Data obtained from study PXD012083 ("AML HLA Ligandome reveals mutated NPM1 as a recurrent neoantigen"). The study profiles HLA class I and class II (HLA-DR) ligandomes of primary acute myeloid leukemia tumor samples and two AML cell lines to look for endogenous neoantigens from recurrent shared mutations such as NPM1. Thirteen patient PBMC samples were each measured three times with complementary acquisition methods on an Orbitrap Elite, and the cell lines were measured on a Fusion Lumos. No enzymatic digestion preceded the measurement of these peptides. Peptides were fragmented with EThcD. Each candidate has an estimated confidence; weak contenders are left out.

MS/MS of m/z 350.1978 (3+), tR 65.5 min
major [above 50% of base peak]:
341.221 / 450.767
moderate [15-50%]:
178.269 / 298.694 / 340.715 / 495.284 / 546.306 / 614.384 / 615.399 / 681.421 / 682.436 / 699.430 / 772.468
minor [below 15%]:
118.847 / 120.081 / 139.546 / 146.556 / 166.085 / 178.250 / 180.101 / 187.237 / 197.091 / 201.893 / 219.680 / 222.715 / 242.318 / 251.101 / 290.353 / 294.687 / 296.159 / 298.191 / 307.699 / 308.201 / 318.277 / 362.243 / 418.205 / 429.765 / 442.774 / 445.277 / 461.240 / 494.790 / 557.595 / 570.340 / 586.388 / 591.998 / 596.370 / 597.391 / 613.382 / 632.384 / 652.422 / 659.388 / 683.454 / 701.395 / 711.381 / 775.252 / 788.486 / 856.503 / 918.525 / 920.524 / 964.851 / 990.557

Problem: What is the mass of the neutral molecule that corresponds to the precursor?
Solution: With 1.00728 as the proton mass, (m/z − 1.00728) × 3 = 1047.572 Da.

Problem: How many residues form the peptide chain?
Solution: Number of residues: 8.

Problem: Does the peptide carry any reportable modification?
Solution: No, nothing to report.

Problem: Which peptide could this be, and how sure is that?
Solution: DERKLIQF
Confidence in the match: confident, 99%

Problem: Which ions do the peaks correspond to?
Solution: 450.767: c7^2, 546.306: c4, 772.468: c6, 788.486: z6, 120.081: imm. F, 659.388: c5, 418.205: c3, 166.085: y1, 632.384: z5